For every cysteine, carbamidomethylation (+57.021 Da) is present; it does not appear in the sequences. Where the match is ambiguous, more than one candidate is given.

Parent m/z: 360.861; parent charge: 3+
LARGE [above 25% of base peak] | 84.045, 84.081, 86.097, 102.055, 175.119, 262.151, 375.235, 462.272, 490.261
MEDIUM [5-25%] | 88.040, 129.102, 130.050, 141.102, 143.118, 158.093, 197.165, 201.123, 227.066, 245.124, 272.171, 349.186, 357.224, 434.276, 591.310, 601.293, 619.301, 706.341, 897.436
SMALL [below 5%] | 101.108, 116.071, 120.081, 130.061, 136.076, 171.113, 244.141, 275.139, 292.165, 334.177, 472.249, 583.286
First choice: KYGLEDISR
How sure: 99%
Close rivals: none
Mods: none
Chemical formula: C47H77N13O16
Monoisotopic mass: 1079.5611 Da
Share of listed intensity explained: 88%
Backbone bonds with an ion: 7 of 8
Protein match: Uncharacterized protein (SMACR_01063, A0A8S8ZGW3)
Position in protein: 278-286
Organism: Sordaria macrospora
Precursor neutral mass: 1079.561 Da
Order not fixed by the main ion series: K1-Y2
Fragment assignments: 175.119 is y_1, 262.151 is y_2, 375.235 is y_3, 490.261 is y_4, 619.301 is y_5, 292.165 is b_2, 349.186 is b_3, 462.272 is b_4, 591.310 is b_5, 706.341 is b_6, 158.093 is y_1-NH3, 244.141 is y_2-H2O, 245.124 is y_2-NH3, 357.224 is y_3-H2O, 472.249 is y_4-H2O, 601.293 is y_5-H2O, 275.139 is b_2-NH3, 101.108 is a_1, 434.276 is a_4, 143.118 is int(GL-CO), 171.113 is int(GL), 201.123 is int(IS), 334.177 is int(YGL), 84.045 is immonium E-H2O, 84.081 is immonium K-NH3, 86.097 is immonium L/I, 88.040 is immonium D, 102.055 is immonium E, 136.076 is immonium Y

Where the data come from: This one is from Sordaria macrospora. Conditions of this sample: strain: R19027 (wild type); genotype: wild type; genome: PRJNA391581; material: mycelium; time: 7 days; medium: BMM liquid medium; method: trypsin digestion, pH 8. The digest was prepared with trypsin.